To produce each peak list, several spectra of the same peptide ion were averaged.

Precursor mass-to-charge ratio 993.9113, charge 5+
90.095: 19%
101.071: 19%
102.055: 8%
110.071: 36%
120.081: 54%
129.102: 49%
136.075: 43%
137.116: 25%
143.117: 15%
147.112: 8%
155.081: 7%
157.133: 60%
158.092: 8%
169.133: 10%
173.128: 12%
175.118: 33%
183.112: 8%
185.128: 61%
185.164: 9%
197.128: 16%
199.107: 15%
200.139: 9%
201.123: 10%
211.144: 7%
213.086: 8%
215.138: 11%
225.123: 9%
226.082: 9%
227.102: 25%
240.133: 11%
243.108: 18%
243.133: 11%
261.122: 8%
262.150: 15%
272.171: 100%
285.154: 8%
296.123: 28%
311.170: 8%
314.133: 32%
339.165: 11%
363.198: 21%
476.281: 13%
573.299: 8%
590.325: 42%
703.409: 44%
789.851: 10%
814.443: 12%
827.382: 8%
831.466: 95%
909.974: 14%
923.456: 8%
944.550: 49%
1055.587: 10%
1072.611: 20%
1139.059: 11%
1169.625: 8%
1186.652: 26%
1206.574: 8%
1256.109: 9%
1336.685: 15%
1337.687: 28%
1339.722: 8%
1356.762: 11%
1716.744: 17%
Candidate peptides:
#1 AIVGSGAFAHSSGIHQDGVLKNRENYEIMTPESIGLNQIQLNLTSR | 0.90
Elemental formula: C214H346N64O70S | Calculated monoisotopic mass: 4964.5203 Da | Order not fixed by the main ion series: A1-I2, V3-I34, G35-L36
Annotated peaks: {"175.118": "y1", "262.150": "y2", "363.198": "y3", "476.281": "y4", "590.325": "y5", "703.409": "y6", "831.466": "y7", "944.550": "y8", "1072.611": "y9", "1186.652": "y10", "1356.762": "y12", "185.128": "b2", "158.092": "y1-NH3", "573.299": "y5-NH3", "814.443": "y7-NH3", "1055.587": "y9-NH3", "1169.625": "y10-NH3", "1339.722": "y12-NH3", "157.133": "a2", "173.128": "int SI-CO", "183.112": "int SI-H2O", "197.128": "int LT-H2O", "199.107": "int TP", "201.123": "int SI", "215.138": "int LT", "225.123": "int EI-H2O", "227.102": "int PE", "243.108": "int NQ", "243.133": "int EI", "285.154": "int GLN", "296.123": "int PES-H2O", "314.133": "int PES", "101.071": "Q immonium", "102.055": "E immonium", "110.071": "H immonium", "120.081": "F immonium", "136.075": "Y immonium"}

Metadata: Organism: Escherichia coli. The technique used to fragment the peptides was HCD.